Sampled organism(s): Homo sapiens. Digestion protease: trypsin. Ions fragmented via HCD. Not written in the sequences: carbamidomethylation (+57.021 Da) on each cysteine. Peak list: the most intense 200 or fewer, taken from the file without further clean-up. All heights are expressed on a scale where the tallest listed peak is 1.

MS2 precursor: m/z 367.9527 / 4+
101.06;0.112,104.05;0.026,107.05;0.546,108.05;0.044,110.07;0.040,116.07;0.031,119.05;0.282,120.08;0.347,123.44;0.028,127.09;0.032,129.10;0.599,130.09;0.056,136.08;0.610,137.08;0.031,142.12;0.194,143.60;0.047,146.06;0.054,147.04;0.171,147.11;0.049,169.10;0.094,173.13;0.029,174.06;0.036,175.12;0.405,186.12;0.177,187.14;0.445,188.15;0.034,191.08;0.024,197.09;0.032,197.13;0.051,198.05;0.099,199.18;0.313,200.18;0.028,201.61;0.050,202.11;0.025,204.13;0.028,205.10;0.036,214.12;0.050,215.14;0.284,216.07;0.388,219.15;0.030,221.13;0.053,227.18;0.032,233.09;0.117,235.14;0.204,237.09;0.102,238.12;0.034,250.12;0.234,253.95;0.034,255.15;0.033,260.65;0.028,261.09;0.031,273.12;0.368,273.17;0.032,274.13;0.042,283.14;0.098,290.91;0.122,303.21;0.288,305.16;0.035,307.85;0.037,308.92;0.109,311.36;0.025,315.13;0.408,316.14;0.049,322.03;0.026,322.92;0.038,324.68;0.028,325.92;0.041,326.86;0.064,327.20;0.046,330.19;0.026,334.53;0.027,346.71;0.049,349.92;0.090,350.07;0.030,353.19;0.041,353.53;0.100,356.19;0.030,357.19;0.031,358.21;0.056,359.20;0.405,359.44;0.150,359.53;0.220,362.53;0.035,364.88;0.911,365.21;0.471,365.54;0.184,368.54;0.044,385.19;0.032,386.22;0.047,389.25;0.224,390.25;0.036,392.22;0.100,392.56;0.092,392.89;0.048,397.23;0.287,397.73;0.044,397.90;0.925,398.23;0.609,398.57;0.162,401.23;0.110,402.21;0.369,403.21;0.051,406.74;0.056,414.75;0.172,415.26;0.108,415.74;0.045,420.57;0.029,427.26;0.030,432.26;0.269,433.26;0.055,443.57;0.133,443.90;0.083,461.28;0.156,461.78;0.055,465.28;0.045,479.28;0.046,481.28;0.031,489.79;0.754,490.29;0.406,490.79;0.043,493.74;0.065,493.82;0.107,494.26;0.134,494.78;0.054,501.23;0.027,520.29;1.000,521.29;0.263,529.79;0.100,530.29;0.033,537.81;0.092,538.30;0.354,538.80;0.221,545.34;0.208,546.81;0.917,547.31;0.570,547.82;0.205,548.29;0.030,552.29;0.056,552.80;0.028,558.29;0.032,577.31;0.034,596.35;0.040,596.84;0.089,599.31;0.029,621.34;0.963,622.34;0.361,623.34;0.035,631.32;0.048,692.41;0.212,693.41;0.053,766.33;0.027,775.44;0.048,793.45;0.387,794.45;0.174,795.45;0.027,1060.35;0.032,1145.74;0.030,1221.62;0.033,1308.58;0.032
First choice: NYVNGKTFLEKR
Estimated confidence: 99%
Runners-up: none in contention
PTMs: none
Formula: C66H105N19O19
Calculated mass: 1467.7834 Da
Precursor error: -1.2 ppm
Bonds covered: 10 of 11
Protein's organism: Homo sapiens
Order not fixed by the main ion series: N1-Y2
Annotation: imm(F) = 120.08, imm(Y) = 136.08, imm(Y) 13C = 137.08, y2-NH3++ = 143.60, y1 = 175.12, internal-GK = 186.12, internal-VN = 214.12, a2 = 250.12, b2-NH3 = 261.09, y4++ = 273.17, y2 = 303.21, y5++ = 346.71, y9+++ = 364.88, y9+++ 13C = 365.21, y9+++ 13C2 = 365.54, y6++ = 397.23, y6++ 13C = 397.73, y10+++ = 397.90, y10+++ 13C = 398.23, y10+++ 13C2 = 398.57, y3 = 432.26, y3 13C = 433.26, y7++ = 461.28, y7++ 13C = 461.78, y8-NH3++ = 481.28, y8++ = 489.79, y8++ 13C = 490.29, y8++ 13C2 = 490.79, y9-H2O++ = 537.81, y9-NH3++ = 538.30, y9-NH3++ 13C = 538.80, y4 = 545.34, y9++ = 546.81, y9++ 13C = 547.31, y9++ 13C2 = 547.82, y10++ = 596.35, y5 = 692.41, y5 13C = 693.41, y6-H2O = 775.44, y6 = 793.45, y6 13C = 794.45, y6 13C2 = 795.45